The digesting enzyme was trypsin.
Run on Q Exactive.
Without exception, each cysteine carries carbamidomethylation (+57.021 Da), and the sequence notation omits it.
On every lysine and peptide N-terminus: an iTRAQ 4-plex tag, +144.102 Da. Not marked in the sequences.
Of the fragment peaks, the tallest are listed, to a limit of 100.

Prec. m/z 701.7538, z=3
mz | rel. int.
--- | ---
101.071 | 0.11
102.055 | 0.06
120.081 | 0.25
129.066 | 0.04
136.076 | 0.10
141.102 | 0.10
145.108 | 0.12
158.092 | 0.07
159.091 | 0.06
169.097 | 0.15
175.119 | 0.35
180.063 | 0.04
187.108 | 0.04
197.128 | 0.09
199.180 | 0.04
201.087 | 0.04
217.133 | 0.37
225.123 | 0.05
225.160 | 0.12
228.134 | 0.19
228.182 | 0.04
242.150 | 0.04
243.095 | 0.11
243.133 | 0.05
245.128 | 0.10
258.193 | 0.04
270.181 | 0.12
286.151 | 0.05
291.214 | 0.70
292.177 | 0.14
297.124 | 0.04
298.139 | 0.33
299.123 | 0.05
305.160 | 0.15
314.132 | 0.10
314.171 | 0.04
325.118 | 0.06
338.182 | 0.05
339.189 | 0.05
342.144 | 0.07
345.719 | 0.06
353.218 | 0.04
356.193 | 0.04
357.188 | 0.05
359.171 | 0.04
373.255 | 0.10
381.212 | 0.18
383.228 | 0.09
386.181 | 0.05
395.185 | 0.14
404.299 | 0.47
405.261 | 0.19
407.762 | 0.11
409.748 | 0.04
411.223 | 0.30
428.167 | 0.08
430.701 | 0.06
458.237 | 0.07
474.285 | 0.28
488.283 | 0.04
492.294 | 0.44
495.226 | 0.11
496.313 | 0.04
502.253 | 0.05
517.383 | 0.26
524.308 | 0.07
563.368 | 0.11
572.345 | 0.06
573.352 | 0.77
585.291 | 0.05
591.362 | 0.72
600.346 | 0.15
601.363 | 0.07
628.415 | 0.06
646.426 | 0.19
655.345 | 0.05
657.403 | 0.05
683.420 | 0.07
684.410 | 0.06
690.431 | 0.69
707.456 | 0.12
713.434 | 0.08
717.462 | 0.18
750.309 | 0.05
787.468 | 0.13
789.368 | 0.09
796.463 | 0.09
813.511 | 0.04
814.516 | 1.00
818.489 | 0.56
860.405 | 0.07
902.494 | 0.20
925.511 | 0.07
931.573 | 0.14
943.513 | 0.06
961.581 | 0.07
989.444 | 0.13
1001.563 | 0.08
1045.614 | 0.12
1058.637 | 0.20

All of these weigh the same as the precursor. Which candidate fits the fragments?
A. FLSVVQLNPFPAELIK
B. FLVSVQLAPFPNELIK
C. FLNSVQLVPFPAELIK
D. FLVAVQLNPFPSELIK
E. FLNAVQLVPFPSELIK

Final answer: A, FLSVVQLNPFPAELIK. Count of matched b and y ions: 17 for A, 10 for B, 12 for C, 6 for D and 6 for E.

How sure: 99%
Fragment matches: 101.071 is immonium Q | 102.055 is immonium E | 120.081 is immonium F | 141.102 is internal PA-CO | 145.108 is tag ion | 169.097 is internal PA | 187.108 is internal SV | 201.087 is internal AE | 217.133 is internal PF-CO | 225.123 is internal EL-H2O | 228.134 is internal VQ | 242.150 is internal QL | 243.133 is internal EL | 245.128 is internal PF | 291.214 is y1 | 292.177 is b1 | 298.139 is internal PAE | 314.171 is internal AEL | 356.193 is internal QLN | 359.171 is internal NPF | 404.299 is y2 | 405.261 is b2 | 407.762 is y6 2+ | 411.223 is internal PAEL | 474.285 is b3-H2O | 492.294 is b3 | 517.383 is y3 | 524.308 is internal PAELI | 563.368 is a4 | 573.352 is b4-H2O | 591.362 is b4 | 628.415 is y4-H2O | 646.426 is y4 | 655.345 is internal PFPAEL | 690.431 is b5 | 717.462 is y5 | 814.516 is y6 | 818.489 is b6 | 931.573 is b7 | 961.581 is y7 | 1045.614 is b8 | 1058.637 is y8